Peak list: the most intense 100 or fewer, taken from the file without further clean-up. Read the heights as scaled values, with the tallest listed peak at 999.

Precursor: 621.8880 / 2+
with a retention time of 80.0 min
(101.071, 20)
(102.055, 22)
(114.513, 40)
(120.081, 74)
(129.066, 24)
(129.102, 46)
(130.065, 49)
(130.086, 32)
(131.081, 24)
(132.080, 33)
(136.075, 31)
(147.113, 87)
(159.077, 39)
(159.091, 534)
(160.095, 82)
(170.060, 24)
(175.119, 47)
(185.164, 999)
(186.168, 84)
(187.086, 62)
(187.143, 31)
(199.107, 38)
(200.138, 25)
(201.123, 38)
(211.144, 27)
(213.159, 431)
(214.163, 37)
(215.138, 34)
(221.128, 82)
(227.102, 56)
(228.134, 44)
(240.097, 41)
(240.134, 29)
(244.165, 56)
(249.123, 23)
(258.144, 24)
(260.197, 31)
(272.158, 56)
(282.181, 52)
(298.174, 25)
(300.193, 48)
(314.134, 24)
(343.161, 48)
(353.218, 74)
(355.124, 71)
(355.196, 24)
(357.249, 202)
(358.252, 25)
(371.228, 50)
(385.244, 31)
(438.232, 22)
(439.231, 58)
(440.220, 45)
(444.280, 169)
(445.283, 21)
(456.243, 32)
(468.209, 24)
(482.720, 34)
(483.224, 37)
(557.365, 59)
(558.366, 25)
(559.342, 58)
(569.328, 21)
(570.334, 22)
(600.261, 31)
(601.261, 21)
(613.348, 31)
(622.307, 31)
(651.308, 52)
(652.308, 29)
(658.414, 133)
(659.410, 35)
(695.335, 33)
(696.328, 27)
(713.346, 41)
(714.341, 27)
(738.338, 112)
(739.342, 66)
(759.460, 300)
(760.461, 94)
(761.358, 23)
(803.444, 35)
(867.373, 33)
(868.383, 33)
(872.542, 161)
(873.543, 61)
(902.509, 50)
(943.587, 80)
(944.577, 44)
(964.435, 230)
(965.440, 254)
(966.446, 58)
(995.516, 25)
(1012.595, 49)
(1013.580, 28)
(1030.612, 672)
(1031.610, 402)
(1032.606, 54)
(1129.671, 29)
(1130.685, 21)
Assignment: LVSALTTISPLK
Certainty: 0.99
Mods: none | Mass error: +1.6 ppm | Neutral mass: 1241.761 Da
What each peak is:
129.102	y1-H2O
130.086	y1-NH3
131.081	internal SA-CO
147.113	y1
159.077	internal SA
185.164	a2
186.168	a2 isotope
187.143	internal LT-CO
201.123	internal IS
211.144	internal PL
213.159	b2
214.163	b2 isotope
215.138	internal LT
240.134	internal VSA-H2O
258.144	internal VSA
260.197	y2
272.158	internal SAL
282.181	b3-H2O
298.174	internal ISP
300.193	b3
353.218	b4-H2O
357.249	y3
358.252	y3 isotope
371.228	b4
444.280	y4
445.283	y4 isotope
557.365	y5
558.366	y5 isotope
658.414	y6
759.460	y7
760.461	y7 isotope
872.542	y8
873.543	y8 isotope
943.587	y9
1012.595	y10-H2O
1013.580	y10-NH3
1030.612	y10
1031.610	y10 isotope
1032.606	y10 2nd isotope
1129.671	y11
Likely co-fragmented peptide: EQDINIWPESPDTYR (3+), giving y1 175.119, y3 439.231, b5 600.261, y5 651.308, b6 713.346, y6 738.338, y8 964.435

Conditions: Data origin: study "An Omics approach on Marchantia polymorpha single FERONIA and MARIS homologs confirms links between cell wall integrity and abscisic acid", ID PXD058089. organism=Marchantia polymorpha. Sample details: run type: fraction series; material: thallus with rhizoids; pooled conditions: Tak-1, Tak-2, Mpfer-1, Mpmri-1; extract: strong cation exchange fractionation; fraction: SCX fraction 5. Proteolysis: trypsin. Mass spectrometer: Q Exactive Plus. Fragmentation method: HCD.